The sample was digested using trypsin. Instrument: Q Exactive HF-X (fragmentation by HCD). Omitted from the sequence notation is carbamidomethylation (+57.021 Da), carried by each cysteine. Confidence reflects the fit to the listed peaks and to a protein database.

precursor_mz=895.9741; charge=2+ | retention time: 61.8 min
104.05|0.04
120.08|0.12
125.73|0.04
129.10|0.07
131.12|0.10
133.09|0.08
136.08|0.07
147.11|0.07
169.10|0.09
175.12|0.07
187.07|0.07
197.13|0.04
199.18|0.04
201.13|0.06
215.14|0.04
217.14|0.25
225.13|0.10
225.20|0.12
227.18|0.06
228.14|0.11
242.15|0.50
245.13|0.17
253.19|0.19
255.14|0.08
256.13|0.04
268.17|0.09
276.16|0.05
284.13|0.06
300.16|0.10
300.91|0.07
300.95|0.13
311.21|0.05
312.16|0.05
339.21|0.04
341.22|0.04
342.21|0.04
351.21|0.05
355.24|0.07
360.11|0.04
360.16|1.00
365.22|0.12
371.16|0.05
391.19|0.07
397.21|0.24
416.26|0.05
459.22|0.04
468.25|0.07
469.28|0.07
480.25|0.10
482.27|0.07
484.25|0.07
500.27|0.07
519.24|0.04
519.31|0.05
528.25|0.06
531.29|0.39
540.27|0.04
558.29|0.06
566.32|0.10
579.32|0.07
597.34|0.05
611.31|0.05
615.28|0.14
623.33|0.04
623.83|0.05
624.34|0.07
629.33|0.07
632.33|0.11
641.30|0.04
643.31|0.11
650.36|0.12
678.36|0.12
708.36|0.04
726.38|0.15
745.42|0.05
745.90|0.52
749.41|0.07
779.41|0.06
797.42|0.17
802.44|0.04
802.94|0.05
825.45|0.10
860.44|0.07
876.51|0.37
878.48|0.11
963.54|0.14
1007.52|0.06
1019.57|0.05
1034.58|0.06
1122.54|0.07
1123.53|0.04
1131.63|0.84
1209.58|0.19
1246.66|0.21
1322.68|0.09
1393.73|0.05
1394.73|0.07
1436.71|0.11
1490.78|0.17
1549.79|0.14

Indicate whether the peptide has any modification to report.
No, none.

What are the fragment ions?
mz,ion
147.11,y1+
276.16,y2+
391.19,y3+
632.33,y5+
745.42,y6+
860.44,y7+
1007.52,y8+
1122.54,y9+
1209.58,y10+
1436.71,y12+
1549.79,y13+
242.15,b2+
355.24,b3+
469.28,b4+
129.10,y1-H2O+
225.13,b2-NH3+
120.08,imm. F

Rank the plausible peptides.
- IQLNLSDFDILQDEK	99%

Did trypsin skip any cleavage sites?
No site was missed.

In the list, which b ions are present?
b2, b3 and b4.

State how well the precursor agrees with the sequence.
The m/z calculates to 895.9622, so the error is +13.3 ppm.